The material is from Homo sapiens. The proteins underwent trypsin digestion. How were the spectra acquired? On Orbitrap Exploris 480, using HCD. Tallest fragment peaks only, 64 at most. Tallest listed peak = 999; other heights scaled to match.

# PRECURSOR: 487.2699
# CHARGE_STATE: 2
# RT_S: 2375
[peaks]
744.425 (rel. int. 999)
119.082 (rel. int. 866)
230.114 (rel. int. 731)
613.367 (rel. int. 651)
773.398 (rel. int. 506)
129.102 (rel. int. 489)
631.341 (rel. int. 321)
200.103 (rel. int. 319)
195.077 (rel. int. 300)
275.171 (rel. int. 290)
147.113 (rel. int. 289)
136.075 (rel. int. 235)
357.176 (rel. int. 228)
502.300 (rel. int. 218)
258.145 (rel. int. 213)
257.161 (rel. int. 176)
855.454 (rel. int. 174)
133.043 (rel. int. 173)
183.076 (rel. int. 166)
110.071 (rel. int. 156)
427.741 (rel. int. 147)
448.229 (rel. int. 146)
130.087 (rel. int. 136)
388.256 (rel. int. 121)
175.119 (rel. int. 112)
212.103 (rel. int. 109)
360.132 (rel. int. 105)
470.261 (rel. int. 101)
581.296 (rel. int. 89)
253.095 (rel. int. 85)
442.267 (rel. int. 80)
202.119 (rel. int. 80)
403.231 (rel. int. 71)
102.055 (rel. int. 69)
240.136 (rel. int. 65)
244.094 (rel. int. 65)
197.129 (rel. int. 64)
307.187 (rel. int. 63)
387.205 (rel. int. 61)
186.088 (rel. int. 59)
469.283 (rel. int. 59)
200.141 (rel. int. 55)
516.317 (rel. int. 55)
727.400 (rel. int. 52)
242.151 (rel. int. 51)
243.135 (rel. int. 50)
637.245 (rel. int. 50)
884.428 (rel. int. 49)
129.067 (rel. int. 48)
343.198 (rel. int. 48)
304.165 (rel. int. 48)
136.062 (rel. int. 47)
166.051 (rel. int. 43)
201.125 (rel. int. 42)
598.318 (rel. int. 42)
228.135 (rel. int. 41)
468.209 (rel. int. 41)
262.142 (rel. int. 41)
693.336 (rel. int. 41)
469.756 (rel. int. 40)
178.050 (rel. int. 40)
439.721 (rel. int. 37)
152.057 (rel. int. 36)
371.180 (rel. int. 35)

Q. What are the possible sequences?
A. TQLENIQK (confidence 99%)

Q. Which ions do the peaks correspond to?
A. 102.055 (E immonium); 129.102 (y1-H2O); 130.087 (y1-NH3); 147.113 (y1); 202.119 (a2); 212.103 (b2-H2O); 230.114 (b2); 257.161 (y2-H2O); 258.145 (y2-NH3); 275.171 (y2); 343.198 (b3); 357.176 (internal LEN); 388.256 (y3); 427.741 (y7-H2O^2+); 470.261 (internal LENI); 502.300 (y4); 631.341 (y5); 727.400 (y6-NH3); 744.425 (y6); 855.454 (y7-NH3)

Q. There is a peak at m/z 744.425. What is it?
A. m/z 744.425 is labelled y6, which refers to the last 6 residues (LENIQK), charge 1+.

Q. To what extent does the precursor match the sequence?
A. With a calculated m/z of 487.2693, the error comes to +1.3 ppm.